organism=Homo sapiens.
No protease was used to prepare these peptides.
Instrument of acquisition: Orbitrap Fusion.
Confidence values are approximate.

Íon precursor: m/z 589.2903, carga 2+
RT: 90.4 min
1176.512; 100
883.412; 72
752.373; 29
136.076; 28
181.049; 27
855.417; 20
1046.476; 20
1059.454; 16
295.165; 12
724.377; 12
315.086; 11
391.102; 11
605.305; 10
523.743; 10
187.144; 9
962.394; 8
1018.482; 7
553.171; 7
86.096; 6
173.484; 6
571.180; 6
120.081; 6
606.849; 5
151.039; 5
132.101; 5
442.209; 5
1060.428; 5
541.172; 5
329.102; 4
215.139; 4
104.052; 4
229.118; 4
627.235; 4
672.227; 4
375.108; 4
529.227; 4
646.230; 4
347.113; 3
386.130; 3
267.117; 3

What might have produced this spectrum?
1. RTFEAFMYL (confidence 0.95)

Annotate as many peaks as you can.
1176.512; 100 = ?
883.412; 72 = b7
752.373; 29 = b6
136.076; 28 = imm(Y)
181.049; 27 = ?
855.417; 20 = a7
1046.476; 20 = b8
1059.454; 16 = ?
295.165; 12 = y2
724.377; 12 = a6
315.086; 11 = ?
391.102; 11 = ?
605.305; 10 = b5
523.743; 10 = b8++
187.144; 9 = ?
962.394; 8 = ?
1018.482; 7 = a8
553.171; 7 = ?
86.096; 6 = imm(L/I)
173.484; 6 = ?
571.180; 6 = ?
120.081; 6 = imm(F)
606.849; 5 = ?
151.039; 5 = ?
132.101; 5 = y1
442.209; 5 = b7++
1060.428; 5 = ?
541.172; 5 = ?
329.102; 4 = ?
215.139; 4 = ?
104.052; 4 = imm(M)
229.118; 4 = ?
627.235; 4 = ?
672.227; 4 = ?
375.108; 4 = ?
529.227; 4 = ?
646.230; 4 = ?
347.113; 3 = ?
386.130; 3 = ?
267.117; 3 = ?

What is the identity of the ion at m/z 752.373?
It is b6 at m/z 752.373: the first 6 residues (RTFEAF), charge 1+.

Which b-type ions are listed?
b5, b6, b7 and b8.

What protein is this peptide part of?
Ubiquitin carboxyl-terminal hydrolase 8 (USP8, P40818), residues 944 to 952.

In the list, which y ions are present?
y1 and y2.